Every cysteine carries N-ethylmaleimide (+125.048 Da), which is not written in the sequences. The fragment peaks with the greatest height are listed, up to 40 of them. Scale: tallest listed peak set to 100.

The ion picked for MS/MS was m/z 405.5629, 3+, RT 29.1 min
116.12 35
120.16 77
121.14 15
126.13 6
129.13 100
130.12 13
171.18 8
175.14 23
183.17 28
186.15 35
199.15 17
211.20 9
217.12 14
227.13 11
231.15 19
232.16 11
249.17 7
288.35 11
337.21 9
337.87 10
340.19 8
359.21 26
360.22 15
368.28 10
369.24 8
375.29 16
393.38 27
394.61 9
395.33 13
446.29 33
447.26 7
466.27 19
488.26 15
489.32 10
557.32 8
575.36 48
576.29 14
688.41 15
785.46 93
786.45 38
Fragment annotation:
y1	175.14
y3	375.29
y5	575.36
y7	785.46
y7(2+)	393.38
y5-H2O	557.32
b7-H2O(2+)	368.28
y2 or y5(2+)	288.35
y5 M+1	576.29
y7 M+1	786.45
Top candidate: EKDGIPISSLR [98%]
Chemical formula: C52H91N15O18
Calculated mass: 1213.6667 Da
Mass error: +0.2 ppm
Explained intensity: 32%
Bonds covered: 4 of 10
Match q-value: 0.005
Order not shown by the fragments: E1-G4, I5-P6, I7-S8, S9-L10

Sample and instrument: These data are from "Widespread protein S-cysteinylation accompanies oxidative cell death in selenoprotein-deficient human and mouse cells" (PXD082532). The study's record names Homo sapiens and Mus musculus. Sample conditions: extract: in-gel tryptic digest. Digestion: trypsin. The instrument in this experiment was Orbitrap Fusion Lumos; ions were fragmented by HCD. The fragment scans are low resolution (about ±0.5 m/z).